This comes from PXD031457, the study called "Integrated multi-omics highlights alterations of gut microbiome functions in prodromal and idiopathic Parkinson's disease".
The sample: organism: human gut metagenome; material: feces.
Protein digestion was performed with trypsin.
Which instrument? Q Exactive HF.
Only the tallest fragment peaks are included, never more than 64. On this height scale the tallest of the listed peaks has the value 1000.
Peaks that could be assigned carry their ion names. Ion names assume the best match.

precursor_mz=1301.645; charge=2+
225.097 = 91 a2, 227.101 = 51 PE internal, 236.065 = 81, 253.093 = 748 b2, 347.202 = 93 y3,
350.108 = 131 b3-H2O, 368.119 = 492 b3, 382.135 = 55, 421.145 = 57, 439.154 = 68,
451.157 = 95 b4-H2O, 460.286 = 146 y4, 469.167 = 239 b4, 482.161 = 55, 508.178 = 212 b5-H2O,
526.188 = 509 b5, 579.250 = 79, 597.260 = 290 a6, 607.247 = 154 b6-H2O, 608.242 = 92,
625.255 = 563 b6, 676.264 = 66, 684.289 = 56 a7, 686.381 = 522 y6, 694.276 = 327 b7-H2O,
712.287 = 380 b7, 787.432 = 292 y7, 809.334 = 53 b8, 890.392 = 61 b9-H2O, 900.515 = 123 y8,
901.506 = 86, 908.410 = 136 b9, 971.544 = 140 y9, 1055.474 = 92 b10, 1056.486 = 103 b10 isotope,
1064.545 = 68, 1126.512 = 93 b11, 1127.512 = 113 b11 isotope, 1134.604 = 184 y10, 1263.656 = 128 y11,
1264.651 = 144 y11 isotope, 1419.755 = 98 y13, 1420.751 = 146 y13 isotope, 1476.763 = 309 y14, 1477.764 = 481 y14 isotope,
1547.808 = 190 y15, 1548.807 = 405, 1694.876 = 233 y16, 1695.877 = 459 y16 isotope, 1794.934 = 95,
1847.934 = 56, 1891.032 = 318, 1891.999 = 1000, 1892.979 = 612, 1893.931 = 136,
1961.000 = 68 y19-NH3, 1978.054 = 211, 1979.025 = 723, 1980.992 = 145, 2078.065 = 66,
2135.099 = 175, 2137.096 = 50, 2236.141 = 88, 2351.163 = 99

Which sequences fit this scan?
DHDTGVSPVFAGGVEYAITPEIATR
Reliability: near certain, 99%

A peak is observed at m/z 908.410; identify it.
The peak at m/z 908.410 comes from b9, that is, the first 9 residues (DHDTGVSPV), charge 1+.

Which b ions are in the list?
b2, b3, b4, b5, b6, b7, b8, b9, b10 and b11.

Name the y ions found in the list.
y3, y4, y6, y7, y8, y9, y10, y11, y13, y14, y15 and y16.